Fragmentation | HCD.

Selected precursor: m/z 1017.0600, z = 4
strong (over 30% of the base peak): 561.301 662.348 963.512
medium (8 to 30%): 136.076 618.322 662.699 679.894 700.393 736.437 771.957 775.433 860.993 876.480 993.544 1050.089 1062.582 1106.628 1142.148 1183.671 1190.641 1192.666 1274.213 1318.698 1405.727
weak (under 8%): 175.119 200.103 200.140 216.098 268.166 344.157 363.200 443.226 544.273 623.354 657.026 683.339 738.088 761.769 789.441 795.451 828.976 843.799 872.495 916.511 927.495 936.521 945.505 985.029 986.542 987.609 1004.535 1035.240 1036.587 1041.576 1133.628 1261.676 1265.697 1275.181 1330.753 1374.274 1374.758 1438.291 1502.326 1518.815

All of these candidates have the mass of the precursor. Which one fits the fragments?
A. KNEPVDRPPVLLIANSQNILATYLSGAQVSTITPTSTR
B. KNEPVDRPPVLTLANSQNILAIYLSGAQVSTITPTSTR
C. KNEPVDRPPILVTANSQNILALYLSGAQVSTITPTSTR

A, that is, KNEPVDRPPVLLIANSQNILATYLSGAQVSTITPTSTR. Matched b and y fragment ions: 38 for A, 23 for B and 23 for C.

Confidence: 0.99
Marked peaks: 175.119: y1; 363.200: y3; 561.301: y5; 662.348: y6; 775.433: y7; 876.480: y8; 963.512: y9; 1062.582: y10; 1190.641: y11; 1261.676: y12; 1318.698: y13; 1405.727: y14; 1518.815: y15; 927.495: y18++; 683.339: b6; 623.354: b11++; 679.894: b12++; 736.437: b13++; 771.957: b14++; 828.976: b15++; 872.495: b16++; 936.521: b17++; 993.544: b18++; 662.699: b18+++; 1050.089: b19++; 700.393: b19+++; 1106.628: b20++; 738.088: b20+++; 1142.148: b21++; 761.769: b21+++; 1192.666: b22++; 795.451: b22+++; 1274.213: b23++; 1330.753: b24++; 1374.274: b25++; 916.511: b25+++; 1438.291: b27++; 1502.326: b28++; 544.273: y5-NH3; 945.505: y9-H2O; 985.029: b18-NH3++; 1041.576: b19-NH3++; 1133.628: b21-NH3++; 1183.671: b22-H2O++; 1265.697: b23-NH3++; 200.103: internal-AQ; 216.098: internal-SQ; 344.157: internal-SGAQ; 443.226: internal-SQNI; 136.076: immonium Y